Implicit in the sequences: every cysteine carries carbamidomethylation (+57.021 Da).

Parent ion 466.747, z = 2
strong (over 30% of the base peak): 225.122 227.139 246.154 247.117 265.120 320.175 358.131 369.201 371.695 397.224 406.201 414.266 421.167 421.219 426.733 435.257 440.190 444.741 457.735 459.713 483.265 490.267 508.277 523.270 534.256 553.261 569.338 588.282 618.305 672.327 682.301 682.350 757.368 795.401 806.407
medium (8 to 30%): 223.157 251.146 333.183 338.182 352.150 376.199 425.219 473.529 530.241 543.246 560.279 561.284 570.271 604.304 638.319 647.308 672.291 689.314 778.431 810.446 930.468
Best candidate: HLSSYTPK
Confidence: near certain, 98%
Formula: C42H65N11O13
Calculated mass: 931.4763 Da
Neutral mass: 931.479 Da
Order not shown by the fragments: H1-L2, P7-K8
Annotated peaks: a2 at 223.157, y2-17 at 227.139, b2 at 251.146, b3-18 at 320.175, b3 at 338.182, internal-SYT at 352.150, b4 at 425.219, parent-18^2 at 457.735, y4-18 at 490.267, y4 at 508.277, a5 at 560.279, b5-18 at 570.271, b5 at 588.282, y6 at 682.350, b6 at 689.314

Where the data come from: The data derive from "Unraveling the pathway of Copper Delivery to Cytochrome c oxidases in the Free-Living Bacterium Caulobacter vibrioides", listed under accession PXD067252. Species of origin: Caulobacter vibrioides NA1000. Conditions of this sample: strain: NA1000; material: whole cells. Digest: trypsin. The mass spectrometer was timsTOF Pro.